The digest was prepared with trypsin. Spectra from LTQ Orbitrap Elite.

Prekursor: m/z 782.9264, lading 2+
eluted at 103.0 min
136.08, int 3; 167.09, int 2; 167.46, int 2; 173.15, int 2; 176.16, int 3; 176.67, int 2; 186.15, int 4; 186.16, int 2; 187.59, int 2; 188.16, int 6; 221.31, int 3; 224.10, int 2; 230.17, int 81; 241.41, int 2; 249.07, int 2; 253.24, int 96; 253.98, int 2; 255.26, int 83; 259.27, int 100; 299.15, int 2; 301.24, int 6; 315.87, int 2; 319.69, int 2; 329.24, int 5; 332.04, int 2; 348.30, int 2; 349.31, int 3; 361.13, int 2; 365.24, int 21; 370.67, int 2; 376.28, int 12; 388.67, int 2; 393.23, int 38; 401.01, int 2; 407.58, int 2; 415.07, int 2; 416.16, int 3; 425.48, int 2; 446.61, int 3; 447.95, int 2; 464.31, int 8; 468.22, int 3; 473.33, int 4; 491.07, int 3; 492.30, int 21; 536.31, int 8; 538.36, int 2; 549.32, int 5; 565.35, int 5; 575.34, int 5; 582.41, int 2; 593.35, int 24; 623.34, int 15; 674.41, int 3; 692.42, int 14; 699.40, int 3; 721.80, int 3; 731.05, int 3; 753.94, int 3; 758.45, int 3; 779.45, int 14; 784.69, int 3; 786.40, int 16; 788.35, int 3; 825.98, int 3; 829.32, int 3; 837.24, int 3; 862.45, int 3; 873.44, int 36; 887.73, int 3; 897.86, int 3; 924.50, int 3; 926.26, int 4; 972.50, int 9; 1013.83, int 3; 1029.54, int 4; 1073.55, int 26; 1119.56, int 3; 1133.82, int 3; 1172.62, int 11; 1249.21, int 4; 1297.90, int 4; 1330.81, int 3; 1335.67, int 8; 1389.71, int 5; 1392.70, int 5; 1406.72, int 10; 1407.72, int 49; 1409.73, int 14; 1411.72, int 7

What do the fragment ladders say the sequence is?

Charge 2+ and m/z 782.9264 put the neutral mass of the precursor at 1563.838 Da.

y series, C-terminal end first, starting from the mass of water plus a proton (19.018):
y1 376.28: +357.26 = K(+229.16)
y2 536.31: +160.03 = C(+57.02)
y3 623.34: +87.03 = S
y4 786.40: +163.06 = Y
y5 873.44: +87.04 = S
y6 972.50: +99.06 = V
y7 1073.55: +101.05 = T
y8 1172.62: +99.07 = V
Remaining mass between the last y ion and MH+: 392.23 = Y with the terminal +229.16

In the b series, reading runs from the N-terminus and begins at a proton (1.007):
b1 393.23: +392.22 = Y with the terminal +229.16
b2 492.30: +99.07 = V
b3 593.35: +101.05 = T
b4 692.42: +99.07 = V
b5 779.45: +87.03 = S

Match = [TMT6plex]-YVTVSYSC[Carbamidomethyl]K[TMT6plex], mass (calc.) = 1563.837 Da.

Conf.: very high
Marked peaks: 230.17 -> tag ion; 393.23 -> b1; 873.44 -> y5; 1073.55 -> y7; 593.35 -> b3; 365.24 -> a1; 492.30 -> b2; 786.40 -> y4; 623.34 -> y3; 692.42 -> b4; 779.45 -> b5; 376.28 -> y1; 1172.62 -> y8; 972.50 -> y6; 464.31 -> a2; 536.31 -> y2; 575.34 -> b3-18; 565.35 -> a3; 136.08 -> imm Y; 674.41 -> b4-18; 924.50 -> b6-18